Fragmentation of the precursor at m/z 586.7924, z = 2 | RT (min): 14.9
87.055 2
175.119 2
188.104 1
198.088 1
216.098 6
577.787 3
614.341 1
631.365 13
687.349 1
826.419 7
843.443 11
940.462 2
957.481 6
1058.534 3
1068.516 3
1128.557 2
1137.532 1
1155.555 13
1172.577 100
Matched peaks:
87.06,a1
175.12,y1
188.10,a2
198.09,b2-18
216.10,b2
577.79,precursor-18^2
614.34,y6-17
631.37,y6
826.42,y8-17
843.44,y8
940.46,y9-17
957.48,y9
1058.53,y10
1172.58,precursor
Interpretation: NTNPDAASRAR (0.99)
Chemical formula: C45H77N19O18
Calculated monoisotopic mass: 1171.5694 Da
Explained intensity: 89%
Bond coverage: 5 of 10
Protein: Bifunctional polynucleotide phosphatase/kinase (PNKP, Q96T60)
Protein's organism: Homo sapiens

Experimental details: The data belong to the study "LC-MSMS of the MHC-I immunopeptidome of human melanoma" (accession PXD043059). Species sampled: Homo sapiens. Sample conditions: extract: MHC class I immunoprecipitated peptides. These peptides were analyzed without prior protease digestion. The experiment used orbitrap as its mass spectrometer.